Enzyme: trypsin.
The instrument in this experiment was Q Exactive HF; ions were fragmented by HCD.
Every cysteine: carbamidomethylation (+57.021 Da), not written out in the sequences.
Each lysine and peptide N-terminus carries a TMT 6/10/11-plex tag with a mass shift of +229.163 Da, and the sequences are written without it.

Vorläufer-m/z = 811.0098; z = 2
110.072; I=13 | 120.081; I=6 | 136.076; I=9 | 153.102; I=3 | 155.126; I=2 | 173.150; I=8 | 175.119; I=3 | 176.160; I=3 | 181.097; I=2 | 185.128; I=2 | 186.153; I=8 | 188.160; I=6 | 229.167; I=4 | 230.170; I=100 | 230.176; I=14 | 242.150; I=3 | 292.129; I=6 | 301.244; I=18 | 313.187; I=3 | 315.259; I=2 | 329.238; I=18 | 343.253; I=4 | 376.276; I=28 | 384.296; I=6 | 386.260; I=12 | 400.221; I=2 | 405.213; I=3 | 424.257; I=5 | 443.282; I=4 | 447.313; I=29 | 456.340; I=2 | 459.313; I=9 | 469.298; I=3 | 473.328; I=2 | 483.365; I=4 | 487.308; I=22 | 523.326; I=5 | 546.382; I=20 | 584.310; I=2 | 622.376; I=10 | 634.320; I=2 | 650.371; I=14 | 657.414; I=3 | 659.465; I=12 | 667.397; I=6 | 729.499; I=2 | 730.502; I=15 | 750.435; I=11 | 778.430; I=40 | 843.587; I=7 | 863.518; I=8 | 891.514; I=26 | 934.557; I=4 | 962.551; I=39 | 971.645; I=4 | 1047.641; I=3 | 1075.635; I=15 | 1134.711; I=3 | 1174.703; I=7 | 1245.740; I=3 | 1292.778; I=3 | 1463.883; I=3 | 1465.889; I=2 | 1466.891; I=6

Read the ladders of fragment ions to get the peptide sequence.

The neutral mass is 1620.005 Da for the 2+ precursor at m/z 811.0098.

y series, C-terminal end first, starting from the mass of water plus a proton (19.018):
y1 376.276: +357.258 = K(+229.16)
y2 447.313: +71.037 = A
y3 546.382: +99.069 = V
y4 659.465: +113.083 = L/I
y5 730.502: +71.037 = A
y6 843.587: +113.085 = L/I
y7 971.645: +128.058 = Q
y8 1134.711: +163.066 = Y
y10 1292.778: +158.067 = a gap, perhaps A + S, or G + T
What is left from the last y ion to MH+: 328.23 = V with the terminal +229.16

b series (read from the N-terminus; start 1.007, a proton):
b1 329.238: +328.231 = V with the terminal +229.16
b2 386.260: +57.022 = G
b3 487.308: +101.048 = T
b4 650.371: +163.063 = Y
b5 778.430: +128.059 = Q
b6 891.514: +113.084 = L/I
b7 962.551: +71.037 = A
b8 1075.635: +113.084 = L/I
b9 1174.703: +99.068 = V
b10 1245.740: +71.037 = A
Between the last b ion and the whole peptide (MH+ - H2O): 357.26 = K(+229.16)

The matched peptide reads VGTYQLAIVAK and has a calculated mass of 1620.002 Da. These steps cannot tell L from I.

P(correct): 99%
Ion assignments:
376.276  y1
447.313  y2
546.382  y3
659.465  y4
730.502  y5
843.587  y6
971.645  y7
1134.711  y8
1292.778  y10
329.238  b1
386.260  b2
487.308  b3
650.371  b4
778.430  b5
891.514  b6
962.551  b7
1075.635  b8
1174.703  b9
1245.740  b10
469.298  b3-H2O
301.244  a1
459.313  a3
622.376  a4
750.435  a5
863.518  a6
934.557  a7
1047.641  a8
185.128  int LA
242.150  int QL
292.129  int YQ
313.187  int QLA
405.213  int YQL
136.076  imm. Y
230.170  cleaved tag